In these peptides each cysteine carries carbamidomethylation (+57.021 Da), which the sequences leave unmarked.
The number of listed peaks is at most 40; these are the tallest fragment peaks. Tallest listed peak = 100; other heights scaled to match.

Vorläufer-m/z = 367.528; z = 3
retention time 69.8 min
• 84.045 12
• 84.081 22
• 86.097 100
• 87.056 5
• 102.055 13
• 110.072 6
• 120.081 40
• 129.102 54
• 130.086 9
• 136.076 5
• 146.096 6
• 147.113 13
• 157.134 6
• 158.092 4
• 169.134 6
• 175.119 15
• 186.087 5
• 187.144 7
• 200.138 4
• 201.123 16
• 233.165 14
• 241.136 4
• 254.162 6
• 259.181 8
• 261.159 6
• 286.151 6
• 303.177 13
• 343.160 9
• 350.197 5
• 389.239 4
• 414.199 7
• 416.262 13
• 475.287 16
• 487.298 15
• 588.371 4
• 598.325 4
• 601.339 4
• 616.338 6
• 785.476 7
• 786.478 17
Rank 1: DLNAAEALQR
Confidence in the match: 99%
Other candidates: none close
PTMs: none
Elemental formula: C45H77N15O17
Calculated mass: 1099.5622 Da
Organism: Mus musculus
Measured neutral mass: 1099.562 Da
Order not fixed by the main ion series: D1-N3
Explained peaks: [(86.097, "immonium L/I"), (201.123, "a2"), (487.298, "y4"), (175.119, "y1"), (303.177, "y2"), (102.055, "immonium E"), (416.262, "y3"), (84.045, "immonium E-18"), (343.160, "b3"), (414.199, "b4"), (616.338, "y5"), (286.151, "y2-17"), (186.087, "internal NA"), (87.056, "immonium N"), (158.092, "y1-17"), (598.325, "y5-18")]

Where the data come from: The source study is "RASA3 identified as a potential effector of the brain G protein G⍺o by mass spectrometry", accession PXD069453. Source organism: Mus musculus. Conditions of this sample: material: whole brain lysate immunoprecipitate; treatment: anti-Gαo IP, GDP; dose: 100 µM nucleotide; extract: gel plug in-gel tryptic digest. Protease: trypsin. MS instrument: Q Exactive Plus.